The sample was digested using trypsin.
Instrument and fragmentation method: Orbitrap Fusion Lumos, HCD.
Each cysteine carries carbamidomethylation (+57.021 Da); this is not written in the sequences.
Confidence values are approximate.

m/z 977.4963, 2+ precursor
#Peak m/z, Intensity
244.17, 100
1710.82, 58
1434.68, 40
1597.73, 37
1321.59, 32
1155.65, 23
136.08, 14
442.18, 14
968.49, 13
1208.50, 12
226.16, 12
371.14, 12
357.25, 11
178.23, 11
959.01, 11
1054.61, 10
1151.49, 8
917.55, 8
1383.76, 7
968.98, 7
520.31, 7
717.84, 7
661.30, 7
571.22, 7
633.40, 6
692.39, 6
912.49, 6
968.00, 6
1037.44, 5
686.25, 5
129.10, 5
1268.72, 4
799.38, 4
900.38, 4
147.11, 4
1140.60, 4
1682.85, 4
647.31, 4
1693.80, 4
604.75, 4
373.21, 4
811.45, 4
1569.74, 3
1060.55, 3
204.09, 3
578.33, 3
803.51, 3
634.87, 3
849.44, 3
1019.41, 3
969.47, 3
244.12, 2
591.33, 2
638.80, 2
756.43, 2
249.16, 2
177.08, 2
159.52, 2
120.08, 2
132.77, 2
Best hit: CIN[-17.0265]AEDITHNGIIYIPK (0.70)
Observed mass: 1952.978 Da
Fragment ions: [(147.11, "y1"), (244.17, "y2"), (357.25, "y3"), (520.31, "y4"), (633.40, "y5"), (803.51, "y7"), (917.55, "y8"), (1054.61, "y9"), (1155.65, "y10"), (578.33, "y10++"), (1268.72, "y11"), (634.87, "y11++"), (1383.76, "y12"), (692.39, "y12++"), (371.14, "b3"), (442.18, "b4"), (571.22, "b5"), (686.25, "b6"), (900.38, "b8"), (1037.44, "b9"), (1151.49, "b10"), (1208.50, "b11"), (604.75, "b11++"), (1321.59, "b12"), (661.30, "b12++"), (1434.68, "b13"), (717.84, "b13++"), (1597.73, "b14"), (799.38, "b14++"), (1710.82, "b15"), (129.10, "y1-H2O"), (226.16, "y2-H2O"), (1019.41, "b9-H2O"), (1693.80, "b15-NH3"), (1569.74, "a14"), (968.49, "precursor-H2O++"), (968.98, "precursor-NH3++"), (136.08, "imm(Y)")]